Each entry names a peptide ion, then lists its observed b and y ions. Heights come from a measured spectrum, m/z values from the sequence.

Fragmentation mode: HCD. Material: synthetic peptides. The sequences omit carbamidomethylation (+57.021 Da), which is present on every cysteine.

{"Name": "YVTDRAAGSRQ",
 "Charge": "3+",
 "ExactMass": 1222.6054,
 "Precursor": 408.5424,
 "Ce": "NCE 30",
 "mz": [147.0764,263.1390,373.2068,417.7089,430.7203,447.2310,481.2441,518.2681,530.7783,589.3052],
 "intensity": [1,3,11,5,5,2,100,2,43,3],
 "assignment": ["y1","b2","y7(2+)","b8(2+)","y8(2+)","y4","y9(2+)","y5","y10(2+)","y6"]}

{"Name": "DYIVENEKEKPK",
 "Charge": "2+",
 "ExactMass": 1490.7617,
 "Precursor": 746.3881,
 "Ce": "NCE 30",
 "mz": [147.1128,244.1656,279.0975,372.2605,392.1816,436.7455,491.2500,501.3031,550.8010,607.3430,620.2926,688.8746,872.4836,991.4731,1001.5262,1100.5946,1120.5157,1213.6787,1248.6107],
 "intensity": [4,53,100,18,63,2,12,5,35,47,7,13,32,4,90,95,9,17,9],
 "assignment": ["y1","y2","b2","y3","b3","y7(2+)","b4","y4","y9(2+)","y10(2+)","b5","y11(2+)","y7","b8","y8","y9","b9","y10","b10"]}

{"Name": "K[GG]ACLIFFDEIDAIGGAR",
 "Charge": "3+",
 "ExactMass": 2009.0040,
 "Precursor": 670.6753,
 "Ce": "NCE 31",
 "mz": [175.1190,246.1561,303.1775,314.1823,360.1990,386.7192,424.2284,473.2831,474.2129,544.3202,555.2761,587.2970,619.7974,659.3471,676.3394,700.3810,733.8528,772.4312,847.4495,901.4738,994.5179,1016.5007,1109.5448,1163.5691,1238.5874,1310.6376,1537.7356],
 "intensity": [6,2,8,3,50,1,3,29,5,34,4,14,4,100,1,44,2,30,33,14,8,20,8,6,16,2,2],
 "assignment": ["y1","y2","y3","b2","y4","y8(2+)","b6(2+)","y5","b3","y6","b8(2+)","b4","b9(2+)","y7","b10(2+)","b5","b11(2+)","y8","b6","y9","b7","y10","b8","y11","b9","y12","b12"]}

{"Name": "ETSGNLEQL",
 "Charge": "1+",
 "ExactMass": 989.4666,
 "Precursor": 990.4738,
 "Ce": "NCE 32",
 "mz": [132.1019,231.0975,260.1605,389.2031,489.1940,602.2780,731.3206,859.3792],
 "intensity": [11,8,57,14,65,100,46,14],
 "assignment": ["y1","b2","y2","y3","b5","b6","b7","b8"]}

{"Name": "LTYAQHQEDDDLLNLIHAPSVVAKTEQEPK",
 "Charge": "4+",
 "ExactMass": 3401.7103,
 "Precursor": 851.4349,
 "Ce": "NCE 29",
 "mz": [147.1128,215.1390,244.1656,430.2296,449.2395,465.7482,501.2667,507.6071,515.2824,545.3018,577.2980,621.0108,630.3093,656.8590,658.7731,692.3776,714.3569,715.3151,731.3570,760.9070,771.8572,817.4490,828.8787,842.4155,854.4413,859.4520,873.9911,885.4207,891.4608,897.1275,930.4891,931.0125,942.8138,971.4581,1010.4922,1029.5575,1046.0107,1053.8579,1063.5334,1086.4851,1094.5371,1138.0531,1187.5873,1201.5120,1237.1216,1272.6401,1281.1583,1312.7107,1316.5389,1383.7478,1429.6230,1542.7070,1656.7500],
 "intensity": [5,21,64,8,8,8,8,21,10,13,5,21,10,23,44,36,18,28,46,100,13,44,18,23,5,23,21,26,10,5,28,51,31,15,18,10,23,8,15,8,5,13,13,8,13,10,8,51,28,8,18,5,5],
 "assignment": ["y1","b2","y2","y7(2+)","b4","y8(2+)","y4","y14(3+)","y9(2+)","y15(3+)","b5","y17(3+)","y5","y12(2+)","b11(2+)","y13(2+)","b6","b12(2+)","y6","y14(2+)","b13(2+)","y15(2+)","b14(2+)","b7","y23(3+)","y7","y16(2+)","b15(2+)","b24(3+)","y24(3+)","y8","y17(2+)","y25(3+)","b8","b17(2+)","y9","b18(2+)","b28(3+)","y28(3+)","b9","b19(2+)","b20(2+)","b21(2+)","b10","b22(2+)","b23(2+)","y23(2+)","y12","b11","y13","b12","b13","b14"]}

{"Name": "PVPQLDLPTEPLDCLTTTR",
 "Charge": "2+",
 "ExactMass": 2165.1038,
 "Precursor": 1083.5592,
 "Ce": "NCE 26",
 "mz": [422.2398,535.3239,650.3508,751.3767,763.4349,866.4036,985.4986,1035.0328,1076.5405,1090.5779,1205.5830,1403.6835,1516.7676,1631.7946,1744.8785],
 "intensity": [2,4,5,8,14,6,100,2,15,5,2,39,8,6,3],
 "assignment": ["b4","b5","b6","y6","b7","y7","y17(2+)","y18(2+)","y9","b10","y10","y12","y13","y14","y15"]}

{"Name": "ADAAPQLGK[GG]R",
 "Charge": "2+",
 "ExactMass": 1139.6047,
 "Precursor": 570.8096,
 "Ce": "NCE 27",
 "mz": [175.1190,187.0713,258.1085,329.1456,406.7405,417.2568,442.2591,474.2783,477.7776,535.2911,554.2569,587.3624,667.3409,715.4210,812.4737,883.5108,954.5479],
 "intensity": [2,5,48,18,86,1,11,13,4,1,1,10,2,5,100,5,2],
 "assignment": ["y1","b2","b3","b4","y6(2+)","y2","y7(2+)","y3","y8(2+)","y9(2+)","b6","y4","b7","y5","y6","y7","y8"]}

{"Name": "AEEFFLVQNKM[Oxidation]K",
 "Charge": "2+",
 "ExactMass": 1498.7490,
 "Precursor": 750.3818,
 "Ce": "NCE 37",
 "mz": [147.1128,201.0870,294.1482,330.1296,422.2432,438.7522,477.1980,512.2864,536.2861,624.2664,664.3447,737.3505,763.4131,876.4971,1023.5656],
 "intensity": [4,100,15,50,9,2,10,2,11,2,8,1,11,7,5],
 "assignment": ["y1","b2","y2","b3","y3","y7(2+)","b4","y8(2+)","y4","b5","y5","b6","y6","y7","y8"]}

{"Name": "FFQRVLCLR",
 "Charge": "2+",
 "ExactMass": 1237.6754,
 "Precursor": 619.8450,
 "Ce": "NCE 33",
 "mz": [175.1190,288.2030,295.1441,396.2318,408.7473,423.2027,448.2337,472.7766,476.2471,546.3108,561.3177,579.3038,660.3862,678.3722,791.4563,951.4869,1064.5709],
 "intensity": [100,12,23,3,7,7,28,17,7,9,41,25,58,10,32,21,32],
 "assignment": ["y1","y2","b2","b6(2+)","y6(2+)","b3","y3","y7(2+)","b7(2+)","y8(2+)","y4","b4","y5","b5","b6","b7","b8"]}

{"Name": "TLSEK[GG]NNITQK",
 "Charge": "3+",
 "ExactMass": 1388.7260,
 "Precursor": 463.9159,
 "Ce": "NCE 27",
 "mz": [147.1128,215.1390,245.1552,275.1714,302.1711,359.1981,376.2191,431.2137,480.2671,489.3031,507.7644,544.7884,588.3044,603.3461,644.8464,673.3515,717.3890,787.3945,901.4374,959.5269,1088.5695],
 "intensity": [19,44,1,12,3,3,74,2,30,21,2,6,100,17,11,2,27,3,8,13,1],
 "assignment": ["y1","b2","y4(2+)","y2","b3","y6(2+)","y3","b4","y7(2+)","y4","b8(2+)","y8(2+)","y9(2+)","y5","y10(2+)","b5","y6","b6","b7","y7","y8"]}

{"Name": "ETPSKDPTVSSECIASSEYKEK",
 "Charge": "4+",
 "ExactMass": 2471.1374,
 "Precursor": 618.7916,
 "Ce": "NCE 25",
 "mz": [147.1128,231.0975,435.7138,471.2324,477.5538,506.5645,527.7744,539.5873,573.2698,607.7897,672.3110,686.6614,709.8088,715.6721,715.8270,748.0229,759.3430,783.3883,808.8773,856.4047,859.4011,870.4203,907.9275,941.4575,955.4731,965.4409,1054.5415,1073.0044],
 "intensity": [4,15,4,3,3,8,3,3,4,6,8,4,3,4,24,100,80,4,34,3,4,10,8,9,3,4,3,3],
 "assignment": ["y1","b2","y7(2+)","y8(2+)","y12(3+)","y13(3+)","y9(2+)","y14(3+)","y15(3+)","y10(2+)","y11(2+)","y18(3+)","b13(2+)","y19(3+)","y12(2+)","y20(3+)","y13(2+)","y6","y14(2+)","b8","y15(2+)","y7","y16(2+)","y8","b9","y17(2+)","y9","y19(2+)"]}

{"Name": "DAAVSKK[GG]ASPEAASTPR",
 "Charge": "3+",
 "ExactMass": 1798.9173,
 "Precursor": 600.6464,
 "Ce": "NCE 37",
 "mz": [175.1190,187.0713,258.1085,272.1717,357.1768,373.2194,414.7141,444.2089,460.2514,531.2885,572.3038,602.3256,614.8177,670.8439,678.8651,714.3599,722.3812,731.3682,771.9153,807.4339,814.4418,828.4210,885.4789,915.4531,972.5109,986.4902,1228.6281],
 "intensity": [5,99,79,13,9,8,26,3,31,48,1,100,5,1,11,3,17,48,5,4,4,95,5,38,5,40,13],
 "assignment": ["y1","b2","b3","y2","b4","y3","y8(2+)","b5","y4","y5","b6","y6","y11(2+)","b13(2+)","y12(2+)","b14(2+)","y13(2+)","y7","y14(2+)","y15(2+)","b7","y8","b8","y9","b9","y10","y11"]}

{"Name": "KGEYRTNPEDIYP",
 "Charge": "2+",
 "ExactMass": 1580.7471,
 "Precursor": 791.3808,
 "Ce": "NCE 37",
 "mz": [116.0706,186.1237,279.1339,315.1663,425.2143,473.7407,538.2620,595.7755,634.3307,652.3175,735.3784,849.4213,1075.5167,1190.5437,1303.6277,1466.6910],
 "intensity": [41,2,25,2,4,4,10,100,3,8,1,14,5,79,9,3],
 "assignment": ["y1","b2","y2","b3","b7(2+)","b8(2+)","b9(2+)","b10(2+)","b5","b11(2+)","b6","b7","b9","b10","b11","b12"]}

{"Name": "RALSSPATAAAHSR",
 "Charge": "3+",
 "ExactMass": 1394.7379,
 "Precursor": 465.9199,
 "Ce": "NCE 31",
 "mz": [175.1190,200.1086,235.6271,258.1505,262.1510,271.1457,306.6642,341.2296,342.1954,357.1881,392.7192,399.2099,428.2616,441.2330,463.7563,470.2470,499.2749,515.2936,541.2841,611.3204,612.3212,683.3835,713.3689,784.4312,855.4683,881.4588,926.5054,997.5425],
 "intensity": [7,10,10,1,11,17,20,3,5,16,16,29,7,8,2,55,1,100,86,1,60,55,52,28,8,3,3,3],
 "assignment": ["y1","y3(2+)","y4(2+)","b5(2+)","y2","y5(2+)","y6(2+)","b3","b7(2+)","y7(2+)","b8(2+)","y3","b4","y9(2+)","b10(2+)","y4","b11(2+)","b5","y5","b13(2+)","y6","b7","y7","b8","b9","y9","b10","b11"]}